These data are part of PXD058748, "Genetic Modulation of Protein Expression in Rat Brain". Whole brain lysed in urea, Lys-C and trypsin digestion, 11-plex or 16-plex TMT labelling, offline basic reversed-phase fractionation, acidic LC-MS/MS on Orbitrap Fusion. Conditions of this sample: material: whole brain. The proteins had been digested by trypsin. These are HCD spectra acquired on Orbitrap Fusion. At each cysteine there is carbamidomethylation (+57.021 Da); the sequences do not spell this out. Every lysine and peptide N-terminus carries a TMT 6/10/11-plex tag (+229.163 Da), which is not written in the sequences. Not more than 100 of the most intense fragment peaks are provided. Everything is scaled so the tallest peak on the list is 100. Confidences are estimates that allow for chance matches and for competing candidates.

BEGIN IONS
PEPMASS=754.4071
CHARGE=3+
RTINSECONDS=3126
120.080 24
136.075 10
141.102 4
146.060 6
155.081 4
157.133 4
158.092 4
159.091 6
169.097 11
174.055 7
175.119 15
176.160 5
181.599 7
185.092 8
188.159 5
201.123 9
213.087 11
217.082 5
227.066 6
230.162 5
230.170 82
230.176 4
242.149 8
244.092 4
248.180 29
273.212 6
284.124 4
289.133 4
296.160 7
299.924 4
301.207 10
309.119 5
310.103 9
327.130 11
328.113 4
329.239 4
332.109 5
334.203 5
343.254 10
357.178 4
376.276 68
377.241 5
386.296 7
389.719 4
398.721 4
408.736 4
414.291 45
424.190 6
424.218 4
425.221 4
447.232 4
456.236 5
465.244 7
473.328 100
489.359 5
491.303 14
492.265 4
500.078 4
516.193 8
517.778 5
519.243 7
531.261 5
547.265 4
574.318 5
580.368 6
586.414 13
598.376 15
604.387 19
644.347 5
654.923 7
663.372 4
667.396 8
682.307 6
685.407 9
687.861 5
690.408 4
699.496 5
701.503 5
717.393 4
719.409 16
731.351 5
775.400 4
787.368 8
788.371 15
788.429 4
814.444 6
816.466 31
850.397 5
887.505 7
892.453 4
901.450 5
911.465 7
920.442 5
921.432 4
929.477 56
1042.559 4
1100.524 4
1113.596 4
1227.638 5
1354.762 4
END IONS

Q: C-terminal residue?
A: That is lysine (K).

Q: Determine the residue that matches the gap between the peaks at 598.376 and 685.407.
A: Observed 87.031, residue mass 87.032, matched to serine (S).

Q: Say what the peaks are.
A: y1+ 376.276, y2+ 491.303, y3+ 604.387, y4+ 719.409, y5+ 816.466, y5++ 408.736, y6+ 887.505, b1+ 301.207, b2+ 414.291, b4+ 598.376, b5+ 685.407, b6+ 814.444, b7+ 929.477, b8+ 1042.559, b9+ 1113.596, b10+ 1227.638, b4-H2O+ 580.368, b5-H2O+ 667.396, b7-H2O+ 911.465, a1+ 273.212, a2+ 386.296, internal APD 284.124, internal SED 332.109, internal PSSED 516.193, imm. F 120.080, intact tag 230.170

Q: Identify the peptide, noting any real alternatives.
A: ALPSSEDLANFAPDLDK (prob. 0.99)

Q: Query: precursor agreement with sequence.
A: Error +0.1 ppm vs. calculated m/z 754.4070.

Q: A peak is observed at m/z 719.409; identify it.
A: At m/z 719.409: y4+, corresponding to the last 4 residues (DLDK), charge 1+.

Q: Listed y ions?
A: y1, y2, y3, y4, y5 and y6.